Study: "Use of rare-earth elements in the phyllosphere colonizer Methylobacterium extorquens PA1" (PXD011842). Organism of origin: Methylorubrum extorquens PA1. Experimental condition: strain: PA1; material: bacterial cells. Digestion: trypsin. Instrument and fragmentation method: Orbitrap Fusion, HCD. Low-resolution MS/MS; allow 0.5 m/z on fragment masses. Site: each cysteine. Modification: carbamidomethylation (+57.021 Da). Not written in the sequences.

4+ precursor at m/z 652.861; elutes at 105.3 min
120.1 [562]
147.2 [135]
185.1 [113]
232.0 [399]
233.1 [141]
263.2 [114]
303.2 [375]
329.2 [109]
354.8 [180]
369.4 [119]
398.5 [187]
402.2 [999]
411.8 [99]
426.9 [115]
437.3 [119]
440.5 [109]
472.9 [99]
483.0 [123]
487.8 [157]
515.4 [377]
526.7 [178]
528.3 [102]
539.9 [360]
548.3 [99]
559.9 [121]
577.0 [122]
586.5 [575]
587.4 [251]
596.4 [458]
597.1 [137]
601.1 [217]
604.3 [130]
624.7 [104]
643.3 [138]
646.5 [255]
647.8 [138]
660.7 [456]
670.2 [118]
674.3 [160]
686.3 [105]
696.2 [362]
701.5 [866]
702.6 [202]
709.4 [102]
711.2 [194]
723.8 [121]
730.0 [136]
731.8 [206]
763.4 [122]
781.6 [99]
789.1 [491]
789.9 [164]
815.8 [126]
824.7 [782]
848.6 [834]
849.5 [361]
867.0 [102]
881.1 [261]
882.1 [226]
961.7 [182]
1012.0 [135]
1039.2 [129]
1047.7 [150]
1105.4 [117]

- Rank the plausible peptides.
  IKGSHNAILSGIQAADAIFDALVAGR
Conf.: 0.99

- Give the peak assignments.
  402.2  y4
701.5  y7
848.6  y8
824.7  b17++
586.5  y6
120.1  F immonium
789.1  b16++
596.4  b12++
660.7  b13++
232.0  y2
515.4  y5
303.2  y3
696.2  b14++
849.5  y8 13C
539.9  b11++
881.1  b18++
587.4  y6 13C
731.8  b15++
702.6  y7 13C
961.7  y9
354.8  b7++
526.7  b16+++
1047.7  b21++
1012.0  b20++
709.4  y14++

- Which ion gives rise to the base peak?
  For m/z 402.2, the assignment is y4: the last 4 residues (VAGR), charge 1+.